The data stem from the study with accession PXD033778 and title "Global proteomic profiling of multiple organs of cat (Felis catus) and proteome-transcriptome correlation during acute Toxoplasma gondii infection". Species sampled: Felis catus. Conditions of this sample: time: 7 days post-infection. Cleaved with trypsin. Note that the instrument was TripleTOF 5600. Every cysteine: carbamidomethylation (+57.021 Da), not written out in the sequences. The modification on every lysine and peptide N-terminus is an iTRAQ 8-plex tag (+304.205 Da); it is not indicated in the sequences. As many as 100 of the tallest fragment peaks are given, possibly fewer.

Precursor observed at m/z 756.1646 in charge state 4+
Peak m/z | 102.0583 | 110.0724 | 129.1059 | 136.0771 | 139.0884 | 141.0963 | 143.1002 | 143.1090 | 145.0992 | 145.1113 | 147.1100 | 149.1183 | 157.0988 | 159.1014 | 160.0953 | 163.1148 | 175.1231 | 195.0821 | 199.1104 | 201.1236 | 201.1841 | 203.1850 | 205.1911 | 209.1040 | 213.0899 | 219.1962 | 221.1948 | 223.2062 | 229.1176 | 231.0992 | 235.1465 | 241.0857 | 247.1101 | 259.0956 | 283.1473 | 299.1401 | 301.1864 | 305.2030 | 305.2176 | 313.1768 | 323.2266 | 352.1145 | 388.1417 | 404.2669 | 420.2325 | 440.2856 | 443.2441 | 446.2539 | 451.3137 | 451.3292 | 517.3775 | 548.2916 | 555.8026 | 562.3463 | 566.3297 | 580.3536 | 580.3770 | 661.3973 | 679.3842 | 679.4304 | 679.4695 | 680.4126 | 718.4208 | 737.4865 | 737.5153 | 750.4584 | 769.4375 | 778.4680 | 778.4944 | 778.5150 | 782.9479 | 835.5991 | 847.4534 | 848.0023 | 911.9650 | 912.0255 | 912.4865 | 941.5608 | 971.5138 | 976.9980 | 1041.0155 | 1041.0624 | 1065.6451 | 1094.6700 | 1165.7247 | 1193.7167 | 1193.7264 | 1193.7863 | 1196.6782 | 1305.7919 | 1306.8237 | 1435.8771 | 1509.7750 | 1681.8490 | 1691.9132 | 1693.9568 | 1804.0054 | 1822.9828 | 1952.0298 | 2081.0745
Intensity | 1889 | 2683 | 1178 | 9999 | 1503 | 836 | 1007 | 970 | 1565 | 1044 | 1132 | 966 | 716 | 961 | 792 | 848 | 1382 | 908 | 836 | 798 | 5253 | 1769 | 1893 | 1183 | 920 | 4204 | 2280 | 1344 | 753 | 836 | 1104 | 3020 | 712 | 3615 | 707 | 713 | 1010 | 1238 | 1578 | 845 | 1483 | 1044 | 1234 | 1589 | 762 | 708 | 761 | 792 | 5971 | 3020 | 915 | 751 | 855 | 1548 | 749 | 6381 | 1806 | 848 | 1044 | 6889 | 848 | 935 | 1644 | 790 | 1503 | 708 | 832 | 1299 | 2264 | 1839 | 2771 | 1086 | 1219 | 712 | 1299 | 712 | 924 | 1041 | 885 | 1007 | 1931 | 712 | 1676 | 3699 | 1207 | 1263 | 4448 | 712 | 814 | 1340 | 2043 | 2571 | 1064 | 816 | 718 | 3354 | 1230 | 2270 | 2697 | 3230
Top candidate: KVEEVLEEEEEEYVVEK (fairly high)
Molecular formula: C113[13C]21H217N28[15N]3O46; Precursor mass error: +2.8 ppm; Matched intensity: 38%; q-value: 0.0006; From protein: Chromobox 1 (CBX1, A0ABI8AHK1); Position in protein: 9-25; Protein's organism: Felis catus; Residues the ladder does not order: V2-E4
What each peak is: 136.0771 imm(Y), 451.3137 y1, 562.3463 y2-H2O, 580.3536 y2, 679.4304 y3, 718.4208 b7 2+, 737.5153 b1, 778.4944 y4, 782.9479 b8 2+, 941.5608 y5, 1094.6700 b4, 1193.7264 b5, 1306.8237 b6, 1435.8771 b7, 1693.9568 b9, 1822.9828 b10, 1952.0298 b11, 2081.0745 b12